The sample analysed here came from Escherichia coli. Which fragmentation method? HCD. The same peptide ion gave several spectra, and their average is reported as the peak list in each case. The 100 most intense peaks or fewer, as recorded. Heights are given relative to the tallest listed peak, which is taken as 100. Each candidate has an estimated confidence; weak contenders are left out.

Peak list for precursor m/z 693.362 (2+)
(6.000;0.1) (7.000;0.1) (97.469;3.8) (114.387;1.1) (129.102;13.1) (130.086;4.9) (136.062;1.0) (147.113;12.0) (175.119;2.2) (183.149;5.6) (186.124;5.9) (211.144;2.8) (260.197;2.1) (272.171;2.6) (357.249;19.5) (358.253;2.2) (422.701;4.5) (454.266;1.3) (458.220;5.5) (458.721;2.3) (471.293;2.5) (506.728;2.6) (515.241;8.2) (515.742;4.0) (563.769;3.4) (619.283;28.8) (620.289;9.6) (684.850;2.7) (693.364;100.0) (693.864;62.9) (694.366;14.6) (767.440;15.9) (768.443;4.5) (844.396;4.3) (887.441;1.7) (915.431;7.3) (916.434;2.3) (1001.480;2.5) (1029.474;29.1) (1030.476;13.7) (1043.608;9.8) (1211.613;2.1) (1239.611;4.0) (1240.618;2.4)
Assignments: {"129.102": "y1-H2O", "130.086": "y1-NH3", "147.113": "y1", "183.149": "int. PL-CO", "211.144": "int. PL", "260.197": "y2", "357.249": "y3", "358.253": "y3 isotope", "422.701": "b7++", "454.266": "y4-NH3", "458.220": "b8++", "458.721": "b8++ isotope", "471.293": "y4", "506.728": "b9-NH3++", "515.241": "b9++", "515.742": "b9++ isotope", "563.769": "b10++", "619.283": "b5", "620.289": "b5 isotope", "684.850": "parent-NH3++", "693.364": "parent++", "693.864": "parent++ isotope", "694.366": "parent++ 2nd isotope", "767.440": "y7", "768.443": "y7 isotope", "844.396": "b7", "887.441": "a8", "915.431": "b8", "916.434": "b8 isotope", "1001.480": "a9", "1029.474": "b9", "1030.476": "b9 isotope", "1211.613": "a11", "1239.611": "b11", "1240.618": "b11 isotope"}
Best match: AFREDPQANPLK
Confidence: confident, 99%
Modified residues: none
Theoretical neutral mass: 1384.7099 Da
Matched intensity: 94%
Cleavages seen: 6 of 11
Protein: Probable dimethyl sulfoxide reductase chain YnfF (ynfF, P77783)
Location: 624-635
Species: Escherichia coli
Order not fixed by the main ion series: A1-D5, P6-Q7